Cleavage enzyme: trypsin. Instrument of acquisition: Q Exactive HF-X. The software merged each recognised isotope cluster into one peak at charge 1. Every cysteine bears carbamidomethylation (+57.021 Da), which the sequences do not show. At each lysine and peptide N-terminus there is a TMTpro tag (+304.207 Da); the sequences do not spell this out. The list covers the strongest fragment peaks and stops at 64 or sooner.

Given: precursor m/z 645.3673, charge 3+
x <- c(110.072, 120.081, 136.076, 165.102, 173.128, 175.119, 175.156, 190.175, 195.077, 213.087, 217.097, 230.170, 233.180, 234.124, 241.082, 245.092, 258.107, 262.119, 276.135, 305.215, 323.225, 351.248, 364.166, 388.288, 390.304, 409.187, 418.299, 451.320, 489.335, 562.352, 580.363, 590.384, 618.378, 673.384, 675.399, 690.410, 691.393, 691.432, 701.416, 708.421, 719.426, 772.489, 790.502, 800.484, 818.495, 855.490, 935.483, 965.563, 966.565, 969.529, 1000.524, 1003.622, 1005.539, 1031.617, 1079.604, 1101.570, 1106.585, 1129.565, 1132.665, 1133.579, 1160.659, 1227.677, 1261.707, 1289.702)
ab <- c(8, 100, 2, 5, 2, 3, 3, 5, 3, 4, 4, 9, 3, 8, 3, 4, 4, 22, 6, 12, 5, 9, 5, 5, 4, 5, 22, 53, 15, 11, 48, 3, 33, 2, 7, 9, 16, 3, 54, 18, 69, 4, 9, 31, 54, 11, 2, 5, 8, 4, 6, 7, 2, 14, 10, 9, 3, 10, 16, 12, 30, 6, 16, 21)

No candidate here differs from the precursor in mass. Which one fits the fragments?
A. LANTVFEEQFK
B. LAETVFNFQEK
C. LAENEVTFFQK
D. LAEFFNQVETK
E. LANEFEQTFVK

Option B: LAETVFNFQEK.

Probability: 0.99
Peak identities: [(120.081, "Imm-F"), (234.124, "internal FN-CO"), (258.107, "internal QE"), (262.119, "internal FN"), (276.135, "internal FQ"), (305.215, "cleaved tag"), (390.304, "a1"), (409.187, "internal FNF"), (418.299, "b1"), (451.320, "y1"), (489.335, "b2"), (562.352, "y2-H2O"), (580.363, "y2"), (590.384, "a3"), (618.378, "b3"), (690.410, "y3-H2O"), (691.393, "y3-NH3"), (691.432, "a4"), (701.416, "b4-H2O"), (708.421, "y3"), (719.426, "b4"), (790.502, "a5"), (800.484, "b5-H2O"), (818.495, "b5"), (855.490, "y4"), (965.563, "b6"), (969.529, "y5"), (1079.604, "b7")]